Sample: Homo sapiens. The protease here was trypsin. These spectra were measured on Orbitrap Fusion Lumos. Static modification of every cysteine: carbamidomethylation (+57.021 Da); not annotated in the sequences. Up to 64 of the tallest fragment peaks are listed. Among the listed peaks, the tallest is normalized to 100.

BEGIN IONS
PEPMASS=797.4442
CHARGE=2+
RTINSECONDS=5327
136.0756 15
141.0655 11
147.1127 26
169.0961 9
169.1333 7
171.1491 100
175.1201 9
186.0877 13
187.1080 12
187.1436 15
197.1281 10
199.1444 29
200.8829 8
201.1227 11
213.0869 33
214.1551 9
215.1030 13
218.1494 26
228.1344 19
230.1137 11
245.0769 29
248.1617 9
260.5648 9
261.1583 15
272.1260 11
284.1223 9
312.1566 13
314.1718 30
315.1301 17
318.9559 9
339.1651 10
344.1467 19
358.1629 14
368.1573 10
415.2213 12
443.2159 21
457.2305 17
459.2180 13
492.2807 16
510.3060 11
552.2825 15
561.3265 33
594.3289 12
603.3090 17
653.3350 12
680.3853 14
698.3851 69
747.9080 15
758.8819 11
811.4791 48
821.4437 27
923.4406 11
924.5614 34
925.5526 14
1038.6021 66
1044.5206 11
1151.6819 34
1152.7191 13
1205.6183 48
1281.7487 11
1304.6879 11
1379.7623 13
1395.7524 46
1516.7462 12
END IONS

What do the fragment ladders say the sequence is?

The neutral mass calculated from the precursor m/z 797.4442 and charge 2+ is 1592.874 Da.

For the y series, read from the C-terminus and start from water plus a proton (19.018):
y1 147.1127: +128.0949 = K
y2 218.1494: +71.0367 = A
y? 561.3265: +343.1771 = residues not identified by this step
y? 698.3851: +137.0586 = H
y? 811.4791: +113.0940 = L/I
y? 924.5614: +113.0823 = L/I
y? 1038.6021: +114.0407 = N
y? 1151.6819: +113.0798 = L/I
y? 1395.7524: +244.0705 = perhaps D + E, or M(+15.99) + P (order unknown)
From: last y ion; to: whole peptide (MH+); difference: 198.13 = maybe V + V

b series, read from the N-terminus, beginning at a proton (1.007):
b2 199.1444: +198.1371 = maybe V + V
b3 314.1718: +115.0274 = D
b4 443.2159: +129.0441 = E

The steps fix <gap 198.1371>DELNLLH<gap 343.1771>AK, where a mass stands for residues that they leave open. L = Leu or Ile.

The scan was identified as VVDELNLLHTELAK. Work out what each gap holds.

- VV: calculated 198.137, observed 198.1371
- TEL: calculated 343.174, observed 343.1771
Whole peptide: calculated 1592.877 Da, measured 1592.874.

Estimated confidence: confident, 99%
Peaks accounted for: a2 (171.1491) | y6 (698.3851) | y9 (1038.6021) | y7 (811.4791) | y12 (1395.7524) | y10 (1151.6819) | y8 (924.5614) | y5 (561.3265) | b3 (314.1718) | b2 (199.1444) | internal DE (245.0769) | y1 (147.1127) | y2 (218.1494) | b4 (443.2159) | internal LN (228.1344) | internal VDE (344.1467) | internal VDEL (457.2305) | y13(2+) (747.9080) | internal DEL (358.1629) | internal VD (215.1030) | internal VD-28 (187.1080) | a4 (415.2213) | y2-17 (201.1227) | internal HTE (368.1573)
Probably mixed in: GGAEVQIFAPDVPQMHVIDHTK [z=3] - b3 (186.0877) | y2 (248.1617) | b4 (315.1301) | y10 (1205.6183) | y11 (1304.6879)